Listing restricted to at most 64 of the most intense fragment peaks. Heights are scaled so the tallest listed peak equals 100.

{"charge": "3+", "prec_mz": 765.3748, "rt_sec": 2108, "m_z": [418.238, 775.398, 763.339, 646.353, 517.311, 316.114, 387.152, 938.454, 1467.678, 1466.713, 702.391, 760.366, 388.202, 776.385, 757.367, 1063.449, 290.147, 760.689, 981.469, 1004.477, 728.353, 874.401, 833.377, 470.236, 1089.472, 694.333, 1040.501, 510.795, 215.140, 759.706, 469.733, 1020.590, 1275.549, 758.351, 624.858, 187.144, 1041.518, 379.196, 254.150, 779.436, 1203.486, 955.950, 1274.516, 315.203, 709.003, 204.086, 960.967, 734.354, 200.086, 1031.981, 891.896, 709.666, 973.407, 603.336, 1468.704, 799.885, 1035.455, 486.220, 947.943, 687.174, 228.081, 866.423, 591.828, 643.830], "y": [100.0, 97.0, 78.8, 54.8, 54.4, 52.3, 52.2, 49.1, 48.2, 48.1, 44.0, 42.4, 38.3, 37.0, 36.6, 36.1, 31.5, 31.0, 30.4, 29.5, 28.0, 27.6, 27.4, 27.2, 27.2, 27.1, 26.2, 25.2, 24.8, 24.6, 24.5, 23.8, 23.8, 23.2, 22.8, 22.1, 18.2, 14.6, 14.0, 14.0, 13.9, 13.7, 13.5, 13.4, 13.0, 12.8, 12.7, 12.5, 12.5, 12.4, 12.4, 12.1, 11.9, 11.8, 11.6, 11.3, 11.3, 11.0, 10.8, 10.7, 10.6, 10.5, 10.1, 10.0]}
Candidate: LTGIKHELQANC[+47.9847]YEEVKDR
Reliability: highly likely, 90%
Close rivals: none
PTMs: trioxidation on C12
Monoisotopic mass: 2293.1009 Da
Bonds covered: 11 of 18
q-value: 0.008
Measured neutral mass: 2293.103 Da
Order taken from the database: L1-T2, G3-E7, L8-Q9, D18-R19
Peak assignments: 290.15: y2 | 418.24: y3 | 517.31: y4 | 646.35: y5 | 775.40: y6 | 388.20: y6^2 | 938.45: y7 | 469.73: y7^2 | 1089.47: y8 | 1203.49: y9 | 1274.52: y10 | 758.35: y12^2 | 1040.50: y17^2 | 215.14: b2 | 779.44: b7 | 1020.59: b9 | 510.80: b9^2 | 603.34: b11^2 | 760.37: b13^2 | 379.20: y6-18^2 | 1031.98: y17-17^2 | 254.15: b3-18 | 187.14: a2 | 759.71: parent-17^3 | 470.24: y7^2 isotope

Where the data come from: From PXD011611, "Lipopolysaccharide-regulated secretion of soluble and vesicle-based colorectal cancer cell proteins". The biological source of the sample is Homo sapiens. Conditioned medium collected after 18 h ± LPS, concentrated, ultracentrifuged into EV pellet and soluble fraction; SDS-PAGE, lanes cut in 3 slices, in-gel trypsin digestion; nanoLC C18 60 min gradient, Q Exactive top-10 HCD DDA. Recorded for this sample: health: colorectal cancer. The proteins had been digested by trypsin. Spectra were recorded on Q Exactive using HCD fragmentation.